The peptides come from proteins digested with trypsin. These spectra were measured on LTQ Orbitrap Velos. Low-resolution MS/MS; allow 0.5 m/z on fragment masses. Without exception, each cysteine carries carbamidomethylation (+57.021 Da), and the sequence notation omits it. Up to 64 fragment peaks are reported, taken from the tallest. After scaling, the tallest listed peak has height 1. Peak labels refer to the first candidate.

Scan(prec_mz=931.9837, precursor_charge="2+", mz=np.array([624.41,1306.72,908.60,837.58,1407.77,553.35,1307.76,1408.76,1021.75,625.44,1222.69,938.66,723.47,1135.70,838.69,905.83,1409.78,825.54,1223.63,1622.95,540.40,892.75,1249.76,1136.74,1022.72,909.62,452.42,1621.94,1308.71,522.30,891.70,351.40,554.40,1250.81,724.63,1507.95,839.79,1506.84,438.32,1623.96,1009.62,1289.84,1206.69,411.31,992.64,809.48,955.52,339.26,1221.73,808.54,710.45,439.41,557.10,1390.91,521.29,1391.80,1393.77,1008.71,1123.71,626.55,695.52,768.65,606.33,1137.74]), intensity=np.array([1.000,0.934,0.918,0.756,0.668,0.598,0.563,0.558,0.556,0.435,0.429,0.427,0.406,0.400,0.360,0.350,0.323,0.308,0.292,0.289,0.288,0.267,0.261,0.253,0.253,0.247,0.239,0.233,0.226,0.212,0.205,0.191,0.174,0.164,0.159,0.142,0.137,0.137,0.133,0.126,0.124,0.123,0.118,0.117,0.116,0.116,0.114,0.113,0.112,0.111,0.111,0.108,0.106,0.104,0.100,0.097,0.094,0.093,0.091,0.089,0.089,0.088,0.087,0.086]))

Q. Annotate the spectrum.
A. {"b3-H2O": 339.26, "y3": 351.40, "b4-H2O": 438.32, "y4": 452.42, "b5-NH3": 540.40, "y5": 553.35, "y5 M+1": 554.40, "y6-H2O": 606.33, "y6": 624.41, "y6 M+1": 625.44, "b7-H2O": 710.45, "y7": 723.47, "y7 M+1": 724.63, "b8-NH3": 825.54, "y8": 837.58, "y8 M+1": 838.69, "y9": 908.60, "y9 M+1": 909.62, "b9": 955.52, "b10-NH3": 1009.62, "y10": 1021.75, "y10 M+1": 1022.72, "b11-NH3": 1123.71, "y11": 1135.70, "y11 M+1": 1136.74, "b12-H2O": 1221.73, "b12-NH3": 1222.69, "b12-NH3 M+1": 1223.63, "y12": 1249.76, "y12 M+1": 1250.81, "y13": 1306.72, "y13 M+1": 1307.76, "b14-H2O": 1393.77, "y14": 1407.77, "y14 M+1": 1408.76, "y15": 1506.84, "y15 M+1": 1507.95, "y16": 1621.94, "y16 M+1": 1622.95}

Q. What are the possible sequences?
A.
1) QLDVTGNNIANVATTGFK (prob. 0.99)

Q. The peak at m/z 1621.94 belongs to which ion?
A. m/z 1621.94, ion y16, the last 16 residues (DVTGNNIANVATTGFK), charge 1+.

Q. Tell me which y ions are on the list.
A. y3, y4, y5, y6, y7, y8, y9, y10, y11, y12, y13, y14, y15 and y16.